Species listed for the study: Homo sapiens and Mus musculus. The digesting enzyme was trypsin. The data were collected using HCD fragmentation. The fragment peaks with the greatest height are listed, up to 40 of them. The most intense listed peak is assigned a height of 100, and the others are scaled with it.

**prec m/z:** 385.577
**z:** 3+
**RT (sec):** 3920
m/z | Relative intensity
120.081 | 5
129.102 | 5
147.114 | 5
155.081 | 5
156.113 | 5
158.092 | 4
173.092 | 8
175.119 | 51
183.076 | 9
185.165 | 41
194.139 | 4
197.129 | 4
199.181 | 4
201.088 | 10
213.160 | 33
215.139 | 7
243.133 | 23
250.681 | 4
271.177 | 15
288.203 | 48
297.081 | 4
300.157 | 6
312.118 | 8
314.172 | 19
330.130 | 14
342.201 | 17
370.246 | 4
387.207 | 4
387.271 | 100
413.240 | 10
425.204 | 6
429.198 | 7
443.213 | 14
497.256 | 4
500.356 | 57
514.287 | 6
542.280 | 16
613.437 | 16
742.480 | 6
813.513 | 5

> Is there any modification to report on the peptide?
No, there is none to report.

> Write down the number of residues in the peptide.
The peptide has 10 residues.

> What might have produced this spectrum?
VLEAELLVLR - 99%

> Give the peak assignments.
387.271 -> y3, 500.356 -> y4, 175.119 -> y1, 288.203 -> y2, 185.165 -> a2, 213.160 -> b2, 243.133 -> internal LE, 314.172 -> internal LEA, 342.201 -> b3, 613.437 -> y5, 542.280 -> b5, 271.177 -> y2-NH3, 443.213 -> internal LEAE, 330.130 -> internal EAE, 201.088 -> internal EA, 413.240 -> b4, 183.076 -> internal EA-H2O, 173.092 -> internal EA-CO, 312.118 -> internal EAE-H2O, 215.139 -> internal LE-CO, 742.480 -> y6, 514.287 -> a5, 813.513 -> y7, 158.092 -> y1-NH3, 370.246 -> y3-NH3, 250.681 -> y4++, 194.139 -> y3++

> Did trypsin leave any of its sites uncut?
None present.

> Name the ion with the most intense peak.
That's y3 at m/z 387.271, in other words the last 3 residues (VLR), charge 1+.

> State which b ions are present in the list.
b2, b3, b4 and b5.